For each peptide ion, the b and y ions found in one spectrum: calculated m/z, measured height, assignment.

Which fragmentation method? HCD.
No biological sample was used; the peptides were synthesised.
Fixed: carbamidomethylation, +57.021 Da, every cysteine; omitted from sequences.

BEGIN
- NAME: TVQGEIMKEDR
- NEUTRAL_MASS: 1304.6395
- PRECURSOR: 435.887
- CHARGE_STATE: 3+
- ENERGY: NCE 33
peak_mz	INTENSITY	annotation
175.1190	100	y1
678.3239	99	y5
547.2834	90	y4
489.2397	80	y8++
553.2690	69	y9++
201.1234	60	b2
290.1459	56	y2
419.1885	52	y3
791.4080	38	y6
396.2076	36	y6++
339.6656	24	y5++
977.4720	24	y8
920.4506	16	y7
602.8032	15	y10++
460.7289	14	y7++
274.1454	6	y4++
329.1819	5	b3
END

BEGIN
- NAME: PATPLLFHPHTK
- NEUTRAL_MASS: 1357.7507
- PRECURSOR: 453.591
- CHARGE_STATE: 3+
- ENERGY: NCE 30
peak_mz	INTENSITY	annotation
482.2722	100	y4
545.3138	84	y9++
169.0972	71	b2
766.3995	44	y6
270.1448	36	b3
440.2454	29	y7++
595.8376	27	y10++
147.1128	26	y1
879.4835	22	y7
248.1605	22	y2
619.3311	19	y5
480.2816	16	b5
385.2194	16	y3
992.5676	12	y8
593.3657	11	b6
1089.6204	11	y9
631.3562	10	y11++
383.7034	10	y6++
310.1692	9	y5++
496.7874	9	y8++
740.4341	8	b7
439.2502	5	b8++
241.6397	5	y4++
END

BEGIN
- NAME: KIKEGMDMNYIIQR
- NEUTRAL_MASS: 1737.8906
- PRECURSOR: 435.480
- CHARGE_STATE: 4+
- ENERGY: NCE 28
peak_mz	INTENSITY	annotation
416.2616	100	y3
524.2517	26	b9++
303.1775	18	y2
175.1190	17	y1
605.7834	14	b10++
529.3456	14	y4
592.2836	10	y9++
1047.4962	4	b9
467.2303	4	b8++
242.1863	3	b2
208.6344	3	y3++
265.1765	2	y4++
401.7100	2	b7++
692.4090	2	y5
802.4128	2	b7
933.4532	1	b8
687.3858	1	b6
END

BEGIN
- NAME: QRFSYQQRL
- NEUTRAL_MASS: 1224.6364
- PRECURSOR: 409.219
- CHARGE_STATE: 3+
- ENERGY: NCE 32
peak_mz	INTENSITY	annotation
544.3202	100	y4
416.2616	97	y3
519.2674	84	b4
285.1670	29	b2
682.3307	29	b5
432.2354	24	b3
288.2030	15	y2
707.3835	13	y5
549.2961	9	y8++
132.1019	8	y1
794.4155	4	y6
260.1373	3	b4++
941.4839	3	y7
810.3893	3	b6
216.6213	1	b3++
END

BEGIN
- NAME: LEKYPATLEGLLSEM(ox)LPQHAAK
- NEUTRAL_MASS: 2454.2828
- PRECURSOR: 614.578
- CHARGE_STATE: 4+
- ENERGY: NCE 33
peak_mz	INTENSITY	annotation
651.3573	100	y6
564.2793	39	y10++
243.1339	38	b2
620.8214	37	y11++
803.4298	31	b7
705.8741	30	y13++
764.4413	21	y7
1127.5514	21	y10
147.1128	21	y1
426.2459	20	y4
534.2922	19	b4
770.3954	18	y14++
770.3997	18	b21+++
911.4767	15	y8
218.1499	15	y2
289.1870	13	y3
702.3821	12	b6
677.3634	10	y12++
1040.5193	9	y9
371.2289	8	b3
456.2420	8	y8++
916.5139	8	b8
520.7633	6	y9++
1102.5779	5	b10
458.7606	5	b8++
402.2185	5	b7++
551.7926	5	b10++
1240.6354	5	y11
826.9374	5	y15++
326.1823	5	y6++
523.2819	4	b9++
351.6947	4	b6++
1215.6620	4	b11
554.3045	3	y5
145.0972	2	y3++
END

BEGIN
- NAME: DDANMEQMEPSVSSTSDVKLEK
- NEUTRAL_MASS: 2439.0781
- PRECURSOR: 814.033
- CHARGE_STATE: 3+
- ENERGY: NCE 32
peak_mz	INTENSITY	annotation
1376.7268	100	y13
231.0612	94	b2
1093.5735	89	y10
688.8670	81	y13++
302.0983	48	b3
416.1412	45	b4
1006.5415	35	y9
818.4618	34	y7
517.3344	31	y4
616.4028	31	y5
547.1817	27	b5
919.5095	22	y8
1192.6420	18	y11
1279.6740	17	y12
947.4592	17	y17++
389.2395	17	y3
147.1128	16	y1
731.4298	14	y6
1505.7693	13	y14
276.1554	13	y2
547.2904	13	y10++
753.3883	10	y14++
804.2828	6	b7
460.2584	6	y8++
596.8246	6	y11++
1636.8098	6	y15
640.3406	6	y12++
503.7744	6	y9++
818.9086	6	y15++
882.9379	5	y16++
935.3234	4	b8
676.2243	4	b6
END

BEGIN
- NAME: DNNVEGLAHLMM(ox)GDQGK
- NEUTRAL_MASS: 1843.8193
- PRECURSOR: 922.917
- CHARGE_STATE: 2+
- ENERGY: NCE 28
peak_mz	INTENSITY	annotation
344.1201	100	b3
1032.4601	91	y9
1103.4972	77	y10
1273.6028	76	y12
332.1928	73	y3
443.1885	69	b4
230.0771	69	b2
1402.6454	61	y13
865.4034	60	y16++
895.4012	60	y8
950.4326	50	b9
782.3171	50	y7
1063.5167	48	b10
504.2412	45	y5
204.1343	40	y2
651.2767	38	y6
637.3050	33	y12++
808.3820	32	y15++
1513.6410	30	b14
751.3605	29	y14++
701.8263	29	y13++
1194.5571	26	b11
742.3366	24	b7
572.2311	24	b5
813.3737	22	b8
1341.5925	18	b12
629.2526	17	b6
147.1128	13	y1
1216.5813	12	y11
447.2198	9	y4
1641.6996	8	b15
1501.7137	3	y14
849.8641	3	b16++
516.7337	2	y9++
552.2523	2	y10++
END